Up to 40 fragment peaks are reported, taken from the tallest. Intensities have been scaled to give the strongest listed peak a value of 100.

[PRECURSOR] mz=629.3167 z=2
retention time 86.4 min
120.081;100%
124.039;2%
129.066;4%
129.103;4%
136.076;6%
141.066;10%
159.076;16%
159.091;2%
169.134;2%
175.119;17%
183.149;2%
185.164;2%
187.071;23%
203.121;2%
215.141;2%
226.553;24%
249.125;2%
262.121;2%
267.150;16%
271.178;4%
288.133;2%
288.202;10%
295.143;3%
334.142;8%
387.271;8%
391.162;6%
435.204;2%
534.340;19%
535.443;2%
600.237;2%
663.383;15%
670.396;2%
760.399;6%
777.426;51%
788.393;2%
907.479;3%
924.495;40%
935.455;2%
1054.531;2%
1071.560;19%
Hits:
* GEFFNEFVIR (very high)
Modifications: none
Theoretical neutral mass: 1256.6190 Da
Precursor error: -0.1 ppm
Matched intensity: 82%
Backbone bonds with an ion: 8 of 9
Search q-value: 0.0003
Protein: Probable glycine dehydrogenase (decarboxylating) subunit 1 (gcvPA, A0ABX5QQR5)
Organism: Fervidobacterium changbaicum
Precursor neutral mass: 1256.619 Da
Assigned peaks:
immonium F 120.08
a(2) 159.08
y(1) 175.12
b(2) 187.07
FN internal 262.12
FF-28 internal 267.15
y(2)-17 271.18
y(2) 288.20
FF internal 295.14
b(3) 334.14
y(3) 387.27
FNE internal 391.16
y(4) 534.34
y(5) 663.38
y(6)-17 760.40
y(6) 777.43
y(7) 924.50
y(8)-17 1054.53
y(8) 1071.56

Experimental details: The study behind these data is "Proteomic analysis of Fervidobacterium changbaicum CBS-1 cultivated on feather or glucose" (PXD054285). Organism(s): Fervidobacterium changbaicum. Recorded for this sample: strain: CBS-1; genome: CP026721. Digestion protease: trypsin. These spectra were measured on Orbitrap Exploris 480.